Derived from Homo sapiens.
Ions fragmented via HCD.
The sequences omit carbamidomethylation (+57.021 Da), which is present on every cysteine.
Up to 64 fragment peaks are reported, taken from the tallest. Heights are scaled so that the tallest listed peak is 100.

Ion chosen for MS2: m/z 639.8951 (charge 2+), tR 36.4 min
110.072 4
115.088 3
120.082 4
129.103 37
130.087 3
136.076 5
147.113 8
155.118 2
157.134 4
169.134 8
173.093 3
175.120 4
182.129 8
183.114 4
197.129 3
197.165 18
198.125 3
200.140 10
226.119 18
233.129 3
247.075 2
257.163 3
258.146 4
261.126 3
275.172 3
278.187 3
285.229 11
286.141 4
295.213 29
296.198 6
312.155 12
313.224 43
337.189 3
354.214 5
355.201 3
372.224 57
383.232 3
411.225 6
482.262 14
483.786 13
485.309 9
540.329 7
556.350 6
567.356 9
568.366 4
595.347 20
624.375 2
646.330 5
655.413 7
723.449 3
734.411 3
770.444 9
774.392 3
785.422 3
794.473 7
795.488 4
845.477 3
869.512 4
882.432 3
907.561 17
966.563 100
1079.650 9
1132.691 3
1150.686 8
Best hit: KAIPVDVALPQK, probability 99%
Calculated mass: 1277.7707 Da
Error: +3.8 ppm
Share of listed intensity explained: 84%
Protein: Testis-expressed protein 29 (TEX29, Q8N6K0)
Taxon: Homo sapiens
Marked peaks:
y9	966.563
y3	372.224
b3	313.224
y1-H2O	129.103
b3-H2O	295.213
int. PVDVAL	595.347
int. PQ	226.119
b9	907.561
int. PVDVA	482.262
y9++	483.786
int. PVD	312.155
a3	285.229
b2	200.140
y7	770.444
y4	485.309
y10	1079.650
y11	1150.686
b2-H2O	182.129
int. PV-CO	169.134
y1	147.113
y6	655.413
b8	794.473
y10++	540.329
y5	556.350
int. PVDV	411.225
b3-NH3	296.198
y3-H2O	354.214
y8	869.512
b2-NH3	183.114
y2-NH3	258.146
int. DVA	286.141
y1-NH3	130.087
int. PV	197.129
y2	275.172
b7	723.449
y2-H2O	257.163
y3-NH3	355.201
int. PQ-CO	198.125
b6	624.375